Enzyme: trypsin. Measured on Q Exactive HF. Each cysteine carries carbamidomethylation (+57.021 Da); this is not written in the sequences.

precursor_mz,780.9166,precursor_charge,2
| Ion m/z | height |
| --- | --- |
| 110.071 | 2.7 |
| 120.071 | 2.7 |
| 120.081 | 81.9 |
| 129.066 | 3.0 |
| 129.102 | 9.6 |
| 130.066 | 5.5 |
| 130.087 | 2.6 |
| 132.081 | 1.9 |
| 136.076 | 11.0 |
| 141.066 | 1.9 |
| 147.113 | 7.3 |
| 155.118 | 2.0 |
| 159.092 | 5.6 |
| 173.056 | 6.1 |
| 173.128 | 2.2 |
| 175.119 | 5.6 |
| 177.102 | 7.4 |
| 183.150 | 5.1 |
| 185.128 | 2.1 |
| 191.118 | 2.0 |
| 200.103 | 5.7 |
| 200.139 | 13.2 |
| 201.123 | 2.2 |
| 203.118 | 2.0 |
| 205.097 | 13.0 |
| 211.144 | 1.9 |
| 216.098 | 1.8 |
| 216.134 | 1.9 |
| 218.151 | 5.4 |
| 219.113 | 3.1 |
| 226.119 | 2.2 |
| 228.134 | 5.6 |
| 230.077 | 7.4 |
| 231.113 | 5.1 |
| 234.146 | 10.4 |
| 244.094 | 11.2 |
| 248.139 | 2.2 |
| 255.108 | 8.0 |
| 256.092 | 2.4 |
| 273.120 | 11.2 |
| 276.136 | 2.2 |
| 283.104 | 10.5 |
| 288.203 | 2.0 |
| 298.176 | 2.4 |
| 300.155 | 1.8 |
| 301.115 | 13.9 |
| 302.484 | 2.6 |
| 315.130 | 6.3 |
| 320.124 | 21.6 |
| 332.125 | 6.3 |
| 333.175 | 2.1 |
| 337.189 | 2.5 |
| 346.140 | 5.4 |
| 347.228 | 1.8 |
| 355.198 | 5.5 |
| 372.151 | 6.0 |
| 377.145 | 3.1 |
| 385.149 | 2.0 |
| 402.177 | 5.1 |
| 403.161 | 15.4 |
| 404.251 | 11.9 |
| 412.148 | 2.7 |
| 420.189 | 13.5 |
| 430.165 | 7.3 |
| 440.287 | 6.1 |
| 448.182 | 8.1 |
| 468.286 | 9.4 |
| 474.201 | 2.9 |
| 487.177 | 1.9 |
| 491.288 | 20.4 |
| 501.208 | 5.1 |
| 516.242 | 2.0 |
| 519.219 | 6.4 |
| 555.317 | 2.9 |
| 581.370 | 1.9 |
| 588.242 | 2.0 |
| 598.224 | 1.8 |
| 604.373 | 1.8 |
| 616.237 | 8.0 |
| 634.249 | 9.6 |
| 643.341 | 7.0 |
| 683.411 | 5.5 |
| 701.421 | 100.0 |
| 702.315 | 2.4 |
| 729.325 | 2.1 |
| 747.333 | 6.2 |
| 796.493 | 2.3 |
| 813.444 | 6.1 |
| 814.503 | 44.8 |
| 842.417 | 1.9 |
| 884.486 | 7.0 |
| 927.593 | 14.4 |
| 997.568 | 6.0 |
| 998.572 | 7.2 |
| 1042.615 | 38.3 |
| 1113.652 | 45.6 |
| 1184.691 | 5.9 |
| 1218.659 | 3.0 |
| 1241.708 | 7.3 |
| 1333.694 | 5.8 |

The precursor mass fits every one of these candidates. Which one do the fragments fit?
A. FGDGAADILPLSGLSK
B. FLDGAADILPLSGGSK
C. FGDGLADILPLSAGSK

Option A. b and y ion matches: 20 for A, 2 for B and 7 for C.

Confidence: 99%
Identified fragments: 120.081 = Imm-F | 129.066 = int GA | 129.102 = y1-H2O | 130.087 = y1-NH3 | 147.113 = y1 | 173.056 = int GD | 173.128 = int LS-CO | 177.102 = a2 | 183.150 = int LP-CO | 200.103 = int GAA | 201.123 = int LS | 205.097 = b2 | 211.144 = int LP | 216.134 = y2-H2O | 230.077 = int GDG | 234.146 = y2 | 244.094 = int DGA | 298.176 = int PLS | 300.155 = int ADI | 301.115 = int GDGA | 315.130 = int DGAA | 320.124 = b3 | 347.228 = y3 | 355.198 = int PLSG | 377.145 = b4 | 404.251 = y4 | 420.189 = a5 | 448.182 = b5 | 491.288 = y5 | 501.208 = b6-H2O | 519.219 = b6 | 555.317 = int PLSGLS | 604.373 = y6 | 616.237 = b7-H2O | 634.249 = b7 | 683.411 = y7-H2O | 701.421 = y7 | 729.325 = b8-H2O | 747.333 = b8 | 796.493 = y8-H2O | 814.503 = y8 | 927.593 = y9 | 1042.615 = y10 | 1113.652 = y11 | 1184.691 = y12 | 1241.708 = y13
Probable second peptide in the scan: NLDGYLAGIPEELR, charge 2, m/z 780.41; its peaks: 175.119 = y1 | 228.134 = b2 | 288.203 = y2 | 643.341 = y5 | 813.444 = y7 | 884.486 = y8 | 997.568 = y9